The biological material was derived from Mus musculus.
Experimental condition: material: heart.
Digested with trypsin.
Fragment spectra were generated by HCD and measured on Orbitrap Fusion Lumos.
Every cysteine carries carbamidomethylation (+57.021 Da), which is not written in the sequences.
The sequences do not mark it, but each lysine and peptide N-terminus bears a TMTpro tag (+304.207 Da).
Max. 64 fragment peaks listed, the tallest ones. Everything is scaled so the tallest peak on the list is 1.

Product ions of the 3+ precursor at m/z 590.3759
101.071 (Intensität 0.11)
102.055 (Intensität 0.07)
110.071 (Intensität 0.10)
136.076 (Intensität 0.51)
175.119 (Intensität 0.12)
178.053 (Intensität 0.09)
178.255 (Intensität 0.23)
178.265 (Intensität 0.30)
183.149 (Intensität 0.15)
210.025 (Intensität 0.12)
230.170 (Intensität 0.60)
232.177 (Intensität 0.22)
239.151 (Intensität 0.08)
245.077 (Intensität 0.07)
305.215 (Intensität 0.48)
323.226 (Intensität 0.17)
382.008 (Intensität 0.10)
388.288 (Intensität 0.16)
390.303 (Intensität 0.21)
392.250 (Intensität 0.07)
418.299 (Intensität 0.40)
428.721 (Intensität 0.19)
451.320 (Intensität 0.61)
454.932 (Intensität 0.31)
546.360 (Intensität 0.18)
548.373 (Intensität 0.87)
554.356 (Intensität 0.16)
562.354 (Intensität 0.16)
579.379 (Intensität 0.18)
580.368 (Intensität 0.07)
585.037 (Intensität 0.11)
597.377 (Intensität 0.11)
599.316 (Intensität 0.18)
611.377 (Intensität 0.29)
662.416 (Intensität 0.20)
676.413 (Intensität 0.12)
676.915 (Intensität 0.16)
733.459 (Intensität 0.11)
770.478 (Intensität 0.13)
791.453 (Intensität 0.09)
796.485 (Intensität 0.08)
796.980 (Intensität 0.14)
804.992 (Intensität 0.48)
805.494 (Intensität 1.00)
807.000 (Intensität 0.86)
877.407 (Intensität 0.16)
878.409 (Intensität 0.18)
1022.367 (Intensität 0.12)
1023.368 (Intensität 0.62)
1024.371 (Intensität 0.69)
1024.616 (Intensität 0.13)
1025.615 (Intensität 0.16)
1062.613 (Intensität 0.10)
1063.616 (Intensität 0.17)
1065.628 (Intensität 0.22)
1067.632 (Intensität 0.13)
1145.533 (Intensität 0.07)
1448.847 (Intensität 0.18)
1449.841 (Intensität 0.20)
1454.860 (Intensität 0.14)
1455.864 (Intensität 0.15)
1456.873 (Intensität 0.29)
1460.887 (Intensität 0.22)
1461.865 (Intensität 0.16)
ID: IQKENPK (prob. 99%)
Modifications: only the fixed ones; Molecular formula: C61[13C]21H140N14[15N]6O21; Calculated monoisotopic mass: 1768.1029 Da; Precursor mass error: +1.7 ppm; Share of listed intensity explained: 26%; Backbone bonds with an ion: 6 of 6; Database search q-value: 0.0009; Species: Mus musculus; Residues the ladder does not order: none
Fragment annotation:
101.071 (Intensität 0.11) (immonium Q)
102.055 (Intensität 0.07) (immonium E)
110.071 (Intensität 0.10) (?)
136.076 (Intensität 0.51) (?)
175.119 (Intensität 0.12) (?)
178.053 (Intensität 0.09) (?)
178.255 (Intensität 0.23) (?)
178.265 (Intensität 0.30) (?)
183.149 (Intensität 0.15) (?)
210.025 (Intensität 0.12) (?)
230.170 (Intensität 0.60) (?)
232.177 (Intensität 0.22) (?)
239.151 (Intensität 0.08) (?)
245.077 (Intensität 0.07) (?)
305.215 (Intensität 0.48) (cleaved tag)
323.226 (Intensität 0.17) (?)
382.008 (Intensität 0.10) (?)
388.288 (Intensität 0.16) (?)
390.303 (Intensität 0.21) (a1)
392.250 (Intensität 0.07) (?)
418.299 (Intensität 0.40) (b1)
428.721 (Intensität 0.19) (?)
451.320 (Intensität 0.61) (y1)
454.932 (Intensität 0.31) (?)
546.360 (Intensität 0.18) (b2)
548.373 (Intensität 0.87) (y2)
554.356 (Intensität 0.16) (b4++)
562.354 (Intensität 0.16) (?)
579.379 (Intensität 0.18) (?)
580.368 (Intensität 0.07) (?)
585.037 (Intensität 0.11) (?)
597.377 (Intensität 0.11) (?)
599.316 (Intensität 0.18) (?)
611.377 (Intensität 0.29) (b5++)
662.416 (Intensität 0.20) (y3)
676.413 (Intensität 0.12) (y6++)
676.915 (Intensität 0.16) (y6++ 13C)
733.459 (Intensität 0.11) (?)
770.478 (Intensität 0.13) (?)
791.453 (Intensität 0.09) (y4)
796.485 (Intensität 0.08) (?)
796.980 (Intensität 0.14) (?)
804.992 (Intensität 0.48) (?)
805.494 (Intensität 1.00) (?)
807.000 (Intensität 0.86) (?)
877.407 (Intensität 0.16) (?)
878.409 (Intensität 0.18) (?)
1022.367 (Intensität 0.12) (?)
1023.368 (Intensität 0.62) (?)
1024.371 (Intensität 0.69) (?)
1024.616 (Intensität 0.13) (?)
1025.615 (Intensität 0.16) (?)
1062.613 (Intensität 0.10) (?)
1063.616 (Intensität 0.17) (?)
1065.628 (Intensität 0.22) (?)
1067.632 (Intensität 0.13) (?)
1145.533 (Intensität 0.07) (?)
1448.847 (Intensität 0.18) (?)
1449.841 (Intensität 0.20) (?)
1454.860 (Intensität 0.14) (?)
1455.864 (Intensität 0.15) (?)
1456.873 (Intensität 0.29) (?)
1460.887 (Intensität 0.22) (?)
1461.865 (Intensität 0.16) (?)